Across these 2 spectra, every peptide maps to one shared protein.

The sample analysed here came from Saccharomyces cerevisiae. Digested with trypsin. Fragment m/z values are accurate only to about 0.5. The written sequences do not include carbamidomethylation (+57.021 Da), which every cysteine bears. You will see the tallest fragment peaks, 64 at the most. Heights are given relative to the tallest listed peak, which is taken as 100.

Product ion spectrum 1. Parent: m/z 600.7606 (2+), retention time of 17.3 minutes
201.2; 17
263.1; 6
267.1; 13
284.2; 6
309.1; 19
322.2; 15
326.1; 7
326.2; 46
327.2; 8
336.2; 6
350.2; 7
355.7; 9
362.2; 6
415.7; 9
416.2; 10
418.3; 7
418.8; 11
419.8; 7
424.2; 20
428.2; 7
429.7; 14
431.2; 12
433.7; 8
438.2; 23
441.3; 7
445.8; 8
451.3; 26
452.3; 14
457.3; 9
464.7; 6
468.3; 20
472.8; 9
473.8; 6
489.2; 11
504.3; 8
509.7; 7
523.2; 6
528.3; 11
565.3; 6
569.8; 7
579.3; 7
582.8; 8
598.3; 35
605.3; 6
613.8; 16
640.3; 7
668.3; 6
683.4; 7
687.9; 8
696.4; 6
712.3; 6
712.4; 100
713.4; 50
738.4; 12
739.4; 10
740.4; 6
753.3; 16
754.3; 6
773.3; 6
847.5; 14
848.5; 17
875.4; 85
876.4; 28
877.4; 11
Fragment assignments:
y2	326.2
y3	489.2
b3	322.2
b4	451.3
b5	598.3
b6	712.4
b7	875.4
b7^2	438.2
a7	847.5
b6 iso1	713.4
b7 iso1	876.4
Assignment: LAHEFNYCF [almost certain]

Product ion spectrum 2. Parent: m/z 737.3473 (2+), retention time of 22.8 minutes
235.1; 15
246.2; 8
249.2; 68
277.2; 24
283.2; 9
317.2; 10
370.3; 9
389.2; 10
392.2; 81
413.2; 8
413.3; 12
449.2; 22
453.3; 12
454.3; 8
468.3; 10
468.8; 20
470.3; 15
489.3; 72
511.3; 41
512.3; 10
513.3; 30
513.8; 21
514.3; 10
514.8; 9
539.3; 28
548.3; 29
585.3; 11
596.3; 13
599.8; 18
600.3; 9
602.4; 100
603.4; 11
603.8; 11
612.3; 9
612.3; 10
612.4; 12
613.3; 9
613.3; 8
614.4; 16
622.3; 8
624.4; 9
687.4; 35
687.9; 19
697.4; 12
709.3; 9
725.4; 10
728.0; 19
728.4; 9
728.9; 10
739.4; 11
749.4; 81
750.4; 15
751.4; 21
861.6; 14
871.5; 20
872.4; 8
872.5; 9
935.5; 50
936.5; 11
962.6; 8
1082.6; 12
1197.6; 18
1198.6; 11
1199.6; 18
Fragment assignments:
y2	246.2
y3	317.2
y5	489.3
y6	602.4
y7	749.4
y8	935.5
y8^2	468.3
y9	1082.6
y10	1197.6
b2	277.2
b3	392.2
b4	539.3
b5	725.4
y6-NH3	585.3
a2	249.2
a4	511.3
a5	697.4
precursor-H2O^2	728.4
y6 iso1	603.4
y7 iso1	750.4
y8 iso1	936.5
y10 iso1	1198.6
Assignment: YIDFWM[Oxidation]LGDAAR [almost certain]

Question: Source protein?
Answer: Alpha-mannosidase (AMS1, P22855).

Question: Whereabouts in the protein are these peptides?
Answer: YIDFWMLGDAAR (216-227), LAHEFNYCF (954-962).

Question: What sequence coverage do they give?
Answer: The coverage comes to 21 of 1083 residues, or 2%.